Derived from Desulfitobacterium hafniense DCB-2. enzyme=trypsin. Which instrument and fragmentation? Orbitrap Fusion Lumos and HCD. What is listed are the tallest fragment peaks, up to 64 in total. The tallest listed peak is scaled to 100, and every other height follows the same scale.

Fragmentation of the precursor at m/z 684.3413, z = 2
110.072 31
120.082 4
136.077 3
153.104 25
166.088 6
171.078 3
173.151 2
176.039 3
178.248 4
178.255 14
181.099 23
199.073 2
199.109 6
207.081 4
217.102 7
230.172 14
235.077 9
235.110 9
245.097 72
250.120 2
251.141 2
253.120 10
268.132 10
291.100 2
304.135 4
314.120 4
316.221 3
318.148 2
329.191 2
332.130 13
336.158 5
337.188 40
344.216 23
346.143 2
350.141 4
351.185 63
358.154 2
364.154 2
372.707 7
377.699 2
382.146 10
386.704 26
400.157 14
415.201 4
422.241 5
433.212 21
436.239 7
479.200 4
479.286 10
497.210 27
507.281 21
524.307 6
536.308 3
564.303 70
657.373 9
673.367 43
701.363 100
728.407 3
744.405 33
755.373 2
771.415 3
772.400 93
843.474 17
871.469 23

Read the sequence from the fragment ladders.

The precursor, m/z 684.3413 with charge state 2+, has neutral mass 1366.668 Da.

The y series is read from the C-terminus and starts from water plus a proton (19.018):
y1 166.088: +147.070 = F
y2 253.120: +87.032 = S
y3 400.157: +147.037 = M(+15.99)
y4 497.210: +97.053 = P
Subtracting the last y ion from MH+: 870.47 = a gap, not read here

b ions, from the N-terminus, starting at a proton (1.007):
b1 344.216: +343.209 = N with the terminal +229.16
b2 507.281: +163.065 = Y
b3 564.303: +57.022 = G
b4 701.363: +137.060 = H
b5 772.400: +71.037 = A
b6 871.469: +99.069 = V

The peptide assignment is [+229.1629]-NYGHAVPM[+15.9949]SF, for which the calculated mass is 1366.654 Da.

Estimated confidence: confident, 98%
Labelled peaks:
110.072: Imm-H
120.082: Imm-F
136.077: Imm-Y
166.088: y(1)
207.081: int(M[+15.9949]S-CO)
217.102: int(PM[+15.9949]-CO)
230.172: intact tag
235.077: int(M[+15.9949]S)
235.110: y(2)-H2O
245.097: int(PM[+15.9949])
253.120: y(2)
314.120: int(PM[+15.9949]S-H2O)
316.221: a(1)
332.130: int(PM[+15.9949]S)
336.158: y(3)-CH4SO
344.216: b(1)
358.154: int(YGH)
377.699: b(5)-H2O^2+
382.146: y(3)-H2O
386.704: b(5)^2+
400.157: y(3)
433.212: y(4)-CH4SO
436.239: b(6)^2+
479.200: y(4)-H2O
479.286: a(2)
497.210: y(4)
507.281: b(2)
536.308: a(3)
564.303: b(3)
673.367: a(4)
701.363: b(4)
744.405: a(5)
755.373: b(5)-NH3
772.400: b(5)
843.474: a(6)
871.469: b(6)